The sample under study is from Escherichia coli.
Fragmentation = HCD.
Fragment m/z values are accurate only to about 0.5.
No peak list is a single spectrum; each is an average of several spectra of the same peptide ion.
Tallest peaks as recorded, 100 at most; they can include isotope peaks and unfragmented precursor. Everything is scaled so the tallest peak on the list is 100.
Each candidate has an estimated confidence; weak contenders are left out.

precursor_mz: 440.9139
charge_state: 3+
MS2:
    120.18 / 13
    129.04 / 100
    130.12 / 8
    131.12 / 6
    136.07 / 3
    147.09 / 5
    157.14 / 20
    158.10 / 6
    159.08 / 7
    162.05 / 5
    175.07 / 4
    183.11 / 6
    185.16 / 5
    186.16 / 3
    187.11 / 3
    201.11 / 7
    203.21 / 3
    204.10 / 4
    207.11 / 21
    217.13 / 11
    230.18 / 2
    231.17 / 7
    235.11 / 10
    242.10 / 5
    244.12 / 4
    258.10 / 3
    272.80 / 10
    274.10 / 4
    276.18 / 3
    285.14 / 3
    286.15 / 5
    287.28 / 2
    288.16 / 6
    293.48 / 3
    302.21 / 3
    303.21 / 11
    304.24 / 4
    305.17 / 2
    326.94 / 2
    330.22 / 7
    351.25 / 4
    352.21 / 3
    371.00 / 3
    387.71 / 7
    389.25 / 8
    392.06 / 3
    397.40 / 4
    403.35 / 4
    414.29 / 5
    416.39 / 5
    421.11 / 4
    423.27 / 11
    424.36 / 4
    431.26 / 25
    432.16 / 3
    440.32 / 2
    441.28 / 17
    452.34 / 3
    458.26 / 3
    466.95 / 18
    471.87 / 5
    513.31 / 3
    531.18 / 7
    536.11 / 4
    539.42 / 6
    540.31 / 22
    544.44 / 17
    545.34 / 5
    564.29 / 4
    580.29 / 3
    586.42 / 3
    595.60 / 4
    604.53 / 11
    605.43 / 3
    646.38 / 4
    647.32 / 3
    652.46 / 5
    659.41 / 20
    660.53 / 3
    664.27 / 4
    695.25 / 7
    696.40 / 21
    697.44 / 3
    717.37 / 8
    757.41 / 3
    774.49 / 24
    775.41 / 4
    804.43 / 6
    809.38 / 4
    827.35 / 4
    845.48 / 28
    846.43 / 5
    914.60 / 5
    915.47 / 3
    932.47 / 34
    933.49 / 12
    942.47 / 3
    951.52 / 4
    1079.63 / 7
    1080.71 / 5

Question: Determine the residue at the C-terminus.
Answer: K (lysine).

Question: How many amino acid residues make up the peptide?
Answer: A total of 11 residues.

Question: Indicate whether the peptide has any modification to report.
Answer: No modification to report.

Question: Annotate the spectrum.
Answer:
m/z 147.09: y1 +K
m/z 303.21: y2 +R
m/z 431.26: y3 +Q
m/z 544.44: y4 +I
m/z 272.80: y4++
m/z 659.41: y5 +D
m/z 330.22: y5++
m/z 774.49: y6 +D
m/z 387.71: y6++
m/z 845.48: y7 +A
m/z 423.27: y7++
m/z 932.47: y8 +S
m/z 466.95: y8++
m/z 1079.63: y9 +F
m/z 540.31: y9++
m/z 604.53: y10++ +K
m/z 242.10: b2 +IK
m/z 129.04: y1-H2O
m/z 389.25: b3 or b7++
m/z 120.18: imm(F)
m/z 432.16: y3 isotope
m/z 545.34: y4 isotope
m/z 660.53: y5 isotope
m/z 775.41: y6 isotope
m/z 846.43: y7 isotope
m/z 933.49: y8 isotope
m/z 1080.71: y9 isotope

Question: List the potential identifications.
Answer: IKFSADDIQRK - very high